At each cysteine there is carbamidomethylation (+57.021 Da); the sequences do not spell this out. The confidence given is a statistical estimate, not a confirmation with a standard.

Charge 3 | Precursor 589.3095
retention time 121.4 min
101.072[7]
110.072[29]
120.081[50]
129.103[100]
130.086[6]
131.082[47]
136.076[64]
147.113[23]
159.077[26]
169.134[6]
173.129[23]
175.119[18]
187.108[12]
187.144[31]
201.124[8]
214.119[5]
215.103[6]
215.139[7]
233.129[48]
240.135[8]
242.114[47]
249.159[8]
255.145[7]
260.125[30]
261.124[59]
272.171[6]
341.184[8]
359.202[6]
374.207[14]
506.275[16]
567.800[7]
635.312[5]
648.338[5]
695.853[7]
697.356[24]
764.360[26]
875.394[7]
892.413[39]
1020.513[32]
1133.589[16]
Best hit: SATLPYIKQEEFSPR (confidence 99%)
Calculated monoisotopic mass: 1764.9046 Da
Precursor mass error: +1.1 ppm
Bond coverage: 12 of 14
From protein: Nuclear receptor corepressor 1 (NCOR1, O75376)
Organism: Homo sapiens
Peak annotations: 136.076 is Y immonium, 261.124 is int. PY, 120.081 is F immonium, 233.129 is int. PY-28, 131.082 is a2, 242.114 is b3-18, 892.413 is y7, 1020.513 is y8, 187.144 is int. TL-28, 260.125 is b3, 764.360 is y6, 159.077 is b2, 697.356 is y11^2, 175.119 is y1, 1133.589 is y9, 506.275 is y4, 374.207 is int. LPY, 255.145 is y2-17, 875.394 is y7-17, 695.853 is b12-17^2, 101.072 is Q immonium, 215.139 is int. TL, 359.202 is y3, 272.171 is y2, 635.312 is y5

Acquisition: Origin (species): Homo sapiens. Digested with trypsin. Fragmentation used: HCD.